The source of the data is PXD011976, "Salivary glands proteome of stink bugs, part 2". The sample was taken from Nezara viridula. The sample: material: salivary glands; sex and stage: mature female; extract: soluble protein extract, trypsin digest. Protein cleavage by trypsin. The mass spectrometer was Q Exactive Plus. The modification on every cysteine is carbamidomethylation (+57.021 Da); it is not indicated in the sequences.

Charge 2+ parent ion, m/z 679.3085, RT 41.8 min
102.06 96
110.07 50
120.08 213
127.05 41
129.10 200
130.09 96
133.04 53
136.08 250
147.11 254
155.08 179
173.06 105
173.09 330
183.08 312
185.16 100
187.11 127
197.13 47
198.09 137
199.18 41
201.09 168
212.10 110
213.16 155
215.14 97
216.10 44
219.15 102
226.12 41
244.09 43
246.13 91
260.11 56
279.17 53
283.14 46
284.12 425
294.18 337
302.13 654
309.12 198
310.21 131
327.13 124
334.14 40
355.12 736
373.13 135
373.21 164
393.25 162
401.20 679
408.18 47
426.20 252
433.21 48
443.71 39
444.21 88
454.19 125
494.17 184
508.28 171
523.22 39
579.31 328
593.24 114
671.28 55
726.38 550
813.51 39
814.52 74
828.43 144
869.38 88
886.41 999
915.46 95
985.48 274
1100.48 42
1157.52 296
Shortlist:
1. EAGDVCFADVFK: 0.99
Modifications: only the fixed ones
Monoisotopic mass: 1356.6020 Da
Precursor mass error: +0.3 ppm
Bonds covered: 9 of 11
Precursor neutral mass: 1356.602 Da
Order taken from the database: E1-A2, G3-D4
Ion assignments:
* 886.41 = y7
* 355.12 = b4-H2O
* 726.38 = y6
* 294.18 = y2
* 173.09 = a2
* 579.31 = y5
* 183.08 = b2-H2O
* 1157.52 = y10
* 985.48 = y8
* 147.11 = y1
* 120.08 = imm F
* 129.10 = y1-H2O
* 494.17 = internal CFAD
* 508.28 = y4
* 201.09 = b2
* 393.25 = y3
* 373.13 = b4
* 454.19 = b5-H2O
* 173.06 = internal GD
* 130.09 = y1-NH3
* 102.06 = a1
* 869.38 = y7-NH3
* 260.11 = internal VC
* 133.04 = imm C(cam)
* 433.21 = internal FADV
* 244.09 = internal AGD
* 334.14 = internal FAD
* 443.71 = y7++